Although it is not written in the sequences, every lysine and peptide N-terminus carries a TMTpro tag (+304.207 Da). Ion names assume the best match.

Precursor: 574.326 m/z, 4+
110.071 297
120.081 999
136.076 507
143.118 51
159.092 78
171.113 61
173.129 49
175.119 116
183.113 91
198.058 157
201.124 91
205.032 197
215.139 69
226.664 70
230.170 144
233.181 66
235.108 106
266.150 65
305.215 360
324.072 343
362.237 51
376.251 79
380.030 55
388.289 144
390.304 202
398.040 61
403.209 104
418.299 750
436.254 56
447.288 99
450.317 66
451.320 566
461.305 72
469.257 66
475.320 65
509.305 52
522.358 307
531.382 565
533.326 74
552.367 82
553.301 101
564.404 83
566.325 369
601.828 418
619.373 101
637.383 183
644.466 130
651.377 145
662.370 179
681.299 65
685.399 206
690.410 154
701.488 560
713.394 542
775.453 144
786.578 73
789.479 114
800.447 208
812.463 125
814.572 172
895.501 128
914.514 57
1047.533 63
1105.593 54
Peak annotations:
451.32 y1+ +K
522.36 y2+ +A
637.38 y3+ +D
800.45 y4+ +Y
469.26 y5++ +H
1105.59 y7+ +PA
553.30 y7++
601.83 y8++ +P
418.30 b1+ +L
531.38 b2+ +I
644.47 b3+ +L
701.49 b4+ +G
814.57 b5+ +L
619.37 y3-H2O+
390.30 a1+
786.58 a5+
143.12 internal LG-CO
171.11 internal LG
266.15 internal PPA
403.21 internal PPAH
681.30 internal PPAHYD
110.07 H immonium
136.08 Y immonium
305.22 tag ion
Top hit: LILGLM[Oxidation]MPPAHYDAK
Certainty: 50%
Could also be: LILGLMM[Oxidation]PPAHYDAK - 50%
Localization is not certain.
Protein match: Annexin A6 (ANXA6, P08133) | Neutral mass: 2293.275 Da

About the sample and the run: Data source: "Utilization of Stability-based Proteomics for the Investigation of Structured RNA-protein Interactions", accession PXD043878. The origin of the sample is Homo sapiens. Sample details: strain: LNCaP; material: nuclear lysate. Protease for the digest: trypsin. Mass spectrometer: Orbitrap Exploris 480. Fragmentation method: HCD.